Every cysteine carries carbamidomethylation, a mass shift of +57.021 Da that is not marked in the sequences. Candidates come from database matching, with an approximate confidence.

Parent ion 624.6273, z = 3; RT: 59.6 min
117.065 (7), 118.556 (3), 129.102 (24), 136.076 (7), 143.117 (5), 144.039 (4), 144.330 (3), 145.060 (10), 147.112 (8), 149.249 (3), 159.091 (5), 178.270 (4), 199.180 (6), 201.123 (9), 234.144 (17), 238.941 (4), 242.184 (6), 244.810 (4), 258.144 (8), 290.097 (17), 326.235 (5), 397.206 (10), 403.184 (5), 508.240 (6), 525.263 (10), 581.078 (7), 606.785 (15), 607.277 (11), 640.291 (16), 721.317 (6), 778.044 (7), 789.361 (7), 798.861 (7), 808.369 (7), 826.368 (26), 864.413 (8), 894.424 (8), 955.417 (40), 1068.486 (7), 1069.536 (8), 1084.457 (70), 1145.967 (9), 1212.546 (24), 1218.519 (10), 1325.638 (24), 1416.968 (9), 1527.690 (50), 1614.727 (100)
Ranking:
- SGLSSDLKEEWDQYSK | high, 99%
Chemical formula: C81H122N20O31
Theoretical neutral mass: 1870.8585 Da
Precursor error: +0.8 ppm
Share of listed intensity explained: 81%
Bonds covered: 13 of 15
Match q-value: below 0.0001
Measured neutral mass: 1870.860 Da
Order not shown by the fragments: S1-G2, S5-D6
Fragment ions: a2 (117.065), y1-H2O (129.102), immonium Y (136.076), b2 (145.060), y1 (147.112), immonium W (159.091), internal LS (201.123), y2 (234.144), internal LK (242.184), b3 (258.144), internal SSD (290.097), y3 (397.206), internal LSSD (403.184), y4-NH3 (508.240), y4 (525.263), y9++ (606.785), y5 (640.291), y13-H2O++ (798.861), y6-H2O (808.369), y6 (826.368), y14++ (864.413), y7 (955.417), y8 (1084.457), y9 (1212.546), y10 (1325.638), y12 (1527.690), y13 (1614.727)

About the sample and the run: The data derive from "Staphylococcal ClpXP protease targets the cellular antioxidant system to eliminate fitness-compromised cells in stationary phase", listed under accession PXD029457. The sample is from Staphylococcus aureus. Protein digestion was performed with trypsin. Source instrument: Orbitrap Fusion Lumos.